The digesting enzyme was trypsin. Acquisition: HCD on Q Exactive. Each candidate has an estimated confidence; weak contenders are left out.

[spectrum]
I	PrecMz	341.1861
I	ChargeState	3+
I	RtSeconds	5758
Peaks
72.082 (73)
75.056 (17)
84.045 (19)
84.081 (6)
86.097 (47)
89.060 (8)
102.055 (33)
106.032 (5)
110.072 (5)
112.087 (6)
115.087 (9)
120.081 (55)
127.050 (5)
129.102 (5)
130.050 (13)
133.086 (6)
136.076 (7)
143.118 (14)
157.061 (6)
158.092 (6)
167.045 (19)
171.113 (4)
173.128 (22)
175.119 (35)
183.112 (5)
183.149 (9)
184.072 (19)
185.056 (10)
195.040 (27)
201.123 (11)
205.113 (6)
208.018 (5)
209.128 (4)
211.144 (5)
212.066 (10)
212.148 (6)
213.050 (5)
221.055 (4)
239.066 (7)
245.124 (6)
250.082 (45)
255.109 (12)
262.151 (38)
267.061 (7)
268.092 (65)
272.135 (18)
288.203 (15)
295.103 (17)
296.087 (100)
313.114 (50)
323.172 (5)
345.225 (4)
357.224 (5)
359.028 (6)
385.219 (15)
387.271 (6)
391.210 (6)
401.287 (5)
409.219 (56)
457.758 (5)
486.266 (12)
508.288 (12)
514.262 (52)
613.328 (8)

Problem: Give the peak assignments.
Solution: {"72.08": "immonium V", "84.05": "immonium E-18", "86.10": "immonium L/I", "102.06": "immonium E", "112.09": "immonium R-17", "120.08": "immonium F", "158.09": "y1-17", "175.12": "y1", "205.11": "y3^2+", "245.12": "y2-17", "255.11": "b2-17", "262.15": "y2", "272.14": "b2", "357.22": "a3", "385.22": "b3", "391.21": "y3-18", "409.22": "y3", "486.27": "a4", "508.29": "y4", "514.26": "b4", "613.33": "b5"}

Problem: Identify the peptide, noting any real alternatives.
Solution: DRLEVFSR
Confidence in the match: confident, 99%

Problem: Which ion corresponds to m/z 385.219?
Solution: Ion: b3. m/z: 385.219. Corresponds to the first 3 residues (DRL), charge 1+.

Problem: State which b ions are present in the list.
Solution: b2, b3, b4 and b5.

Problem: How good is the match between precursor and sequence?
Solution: Theoretical m/z = 341.1857, thus error = +1.2 ppm.